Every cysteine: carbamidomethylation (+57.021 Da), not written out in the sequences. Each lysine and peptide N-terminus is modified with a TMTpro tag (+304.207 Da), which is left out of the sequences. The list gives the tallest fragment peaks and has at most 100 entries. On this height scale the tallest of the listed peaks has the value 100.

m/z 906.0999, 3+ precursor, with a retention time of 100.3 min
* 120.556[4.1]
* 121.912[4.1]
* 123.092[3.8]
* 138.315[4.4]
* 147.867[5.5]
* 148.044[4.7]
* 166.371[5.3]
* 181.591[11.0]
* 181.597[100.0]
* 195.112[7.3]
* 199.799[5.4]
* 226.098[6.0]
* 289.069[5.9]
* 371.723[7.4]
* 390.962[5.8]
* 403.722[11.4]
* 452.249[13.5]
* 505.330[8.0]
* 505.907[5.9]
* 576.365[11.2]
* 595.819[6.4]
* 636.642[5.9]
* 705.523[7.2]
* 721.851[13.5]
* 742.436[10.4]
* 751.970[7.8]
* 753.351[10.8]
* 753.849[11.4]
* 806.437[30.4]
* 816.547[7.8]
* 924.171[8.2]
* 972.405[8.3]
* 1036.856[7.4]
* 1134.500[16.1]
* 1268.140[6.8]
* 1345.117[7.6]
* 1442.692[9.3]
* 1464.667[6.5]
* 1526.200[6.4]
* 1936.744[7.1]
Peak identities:
| m/z | ion |
|---|---|
| 505.330 | b2 |
| 576.365 | b3 |
| 753.351 | y13^2 |
| 753.849 | y13^2 13C |
| 806.437 | b5-H3PO4 |
| 972.405 | y8 |
| 1134.500 | y10-CH4SO |
ID: SLAM[Oxidation]T[Phospho]PPLPPLPEASVYDM[Oxidation]DR - probable, 90%
Monoisotopic mass: 2715.2861 Da; Intensity explained: 23%; Backbone bonds with an ion: 4 of 20; Protein: Sorbin and SH3 domain containing 1 (Sorbs1, A0A5F8MPJ2); Taxon: Mus musculus; Precursor neutral mass: 2715.278 Da; Residues the ladder does not order: S1-L2, M4-L8, P9-E13, A14-R21

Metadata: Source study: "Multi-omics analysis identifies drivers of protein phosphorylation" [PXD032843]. The analysed material came from Mus musculus. Recorded for this sample: strain: Collaborative Cross strains (mixed in multiplex); material: heart; treatment: fasted 6 hours; extract: Fe-NTA phosphopeptide enrichment; multiplexed samples: male and female mice of 58 Collaborative Cross strains plus pooled reference. Enzyme: trypsin. MS2 fragmentation method: HCD.